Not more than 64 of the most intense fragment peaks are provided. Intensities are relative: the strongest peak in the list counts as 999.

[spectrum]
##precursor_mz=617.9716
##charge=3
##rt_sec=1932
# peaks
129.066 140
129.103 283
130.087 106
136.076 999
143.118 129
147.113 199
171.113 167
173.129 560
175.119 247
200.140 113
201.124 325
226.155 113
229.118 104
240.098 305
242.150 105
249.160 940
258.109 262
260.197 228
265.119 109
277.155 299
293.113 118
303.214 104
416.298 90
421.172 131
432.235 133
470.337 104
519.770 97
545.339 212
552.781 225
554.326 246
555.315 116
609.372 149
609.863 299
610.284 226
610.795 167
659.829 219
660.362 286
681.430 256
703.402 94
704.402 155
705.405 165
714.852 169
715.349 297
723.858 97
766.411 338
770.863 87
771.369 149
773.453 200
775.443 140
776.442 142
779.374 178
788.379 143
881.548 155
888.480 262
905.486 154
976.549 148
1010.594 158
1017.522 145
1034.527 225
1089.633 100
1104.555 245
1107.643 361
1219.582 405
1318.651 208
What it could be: {"LYEQVDSEDLDEIKR": 0.99}
Calculated mass: 1850.8898 Da; Precursor error: +1.7 ppm; Matched intensity: 54%; Backbone bonds with an ion: 13 of 14; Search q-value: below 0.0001; Organism: Photorhabdus laumondii; Precursor neutral mass: 1850.893 Da
Assignments: 136.076 = immonium Y, 249.160 = a2, 1219.582 = y10, 201.124 = int DL-CO, 240.098 = int EQ-H2O, 277.155 = b2, 715.349 = y12-NH3++, 660.362 = y5, 888.480 = y7, 258.109 = int EQ, 175.119 = y1, 1104.555 = y9, 552.781 = y9++, 659.829 = y11++, 545.339 = y4, 1318.651 = y11, 773.453 = y6, 779.374 = y13-H2O++, 714.852 = y12-H2O++, 1017.522 = y8, 788.379 = y13++, 421.172 = int YEQ, 293.113 = int YE, 200.140 = y3-NH3++, 265.119 = int YE-CO, 229.118 = int DL, 303.214 = y2, 723.858 = y12++, 416.298 = y3

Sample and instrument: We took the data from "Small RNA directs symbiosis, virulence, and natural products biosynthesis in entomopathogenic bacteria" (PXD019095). Sample from Photorhabdus laumondii. The protein sample was treated with trypsin for digestion. The mass spectrometer used for acquisition was Q Exactive.